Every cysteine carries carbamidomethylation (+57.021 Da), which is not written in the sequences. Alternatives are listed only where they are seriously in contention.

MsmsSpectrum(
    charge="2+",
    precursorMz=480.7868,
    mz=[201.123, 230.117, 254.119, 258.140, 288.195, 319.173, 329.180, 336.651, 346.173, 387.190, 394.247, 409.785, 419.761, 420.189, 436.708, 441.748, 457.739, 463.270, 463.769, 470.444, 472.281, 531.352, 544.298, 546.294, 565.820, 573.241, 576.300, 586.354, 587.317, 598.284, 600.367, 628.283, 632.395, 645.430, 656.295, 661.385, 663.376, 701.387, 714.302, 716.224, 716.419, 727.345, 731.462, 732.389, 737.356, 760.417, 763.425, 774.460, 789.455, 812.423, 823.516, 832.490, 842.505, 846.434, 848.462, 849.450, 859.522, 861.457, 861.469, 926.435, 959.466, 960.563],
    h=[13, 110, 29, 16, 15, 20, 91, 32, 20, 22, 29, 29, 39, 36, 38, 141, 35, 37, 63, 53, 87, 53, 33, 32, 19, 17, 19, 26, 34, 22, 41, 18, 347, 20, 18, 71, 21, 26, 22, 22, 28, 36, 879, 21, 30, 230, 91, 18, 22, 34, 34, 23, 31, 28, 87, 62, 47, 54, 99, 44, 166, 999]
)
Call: TQVTGK[+86.0368]IK
Confidence: 80%
Competing matches: TQVTGKIK[+86.0368], probability 10%
Localization is not certain.
From protein: Platelet glycoprotein 4 (Cd36, Q08857); Taxon: Mus musculus; Neutral mass: 959.559 Da
Identified fragments (top candidate):
- prec, 960.563
- y6, 731.462
- y5, 632.395
- b2, 230.117
- b3, 329.180
- prec-NH3 2+, 472.281
- y4, 531.352
- y7, 859.522
- y7-NH3, 842.505
- b6, 701.387

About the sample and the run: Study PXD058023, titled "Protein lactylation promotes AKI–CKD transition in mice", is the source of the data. The sample is from Mus musculus. Conditions of this sample: material: kidney. The protein sample was treated with trypsin for digestion. Mass spectrometer used: timsTOF Pro. Charge deconvolution was applied to those fragments whose charge was readable.